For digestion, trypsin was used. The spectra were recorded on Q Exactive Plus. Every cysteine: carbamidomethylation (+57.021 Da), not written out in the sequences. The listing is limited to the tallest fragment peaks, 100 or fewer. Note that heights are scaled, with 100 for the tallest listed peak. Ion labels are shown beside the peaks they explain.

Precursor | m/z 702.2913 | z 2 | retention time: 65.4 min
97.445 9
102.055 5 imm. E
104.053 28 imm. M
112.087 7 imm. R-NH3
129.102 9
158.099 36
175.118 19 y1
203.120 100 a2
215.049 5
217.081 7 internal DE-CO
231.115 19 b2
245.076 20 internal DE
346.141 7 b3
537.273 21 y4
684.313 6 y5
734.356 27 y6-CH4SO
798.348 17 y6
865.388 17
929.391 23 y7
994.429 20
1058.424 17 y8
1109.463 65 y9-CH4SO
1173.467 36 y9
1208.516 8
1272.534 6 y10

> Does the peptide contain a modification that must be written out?
Reportable modification: yes; oxidation on M7.

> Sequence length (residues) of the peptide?
Residues: 11.

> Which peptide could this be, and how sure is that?
MVDEMNM(ox)SFQR (high)

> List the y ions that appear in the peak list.
y1, y4, y5, y6, y7, y8, y9 and y10.

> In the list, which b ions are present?
b2 and b3.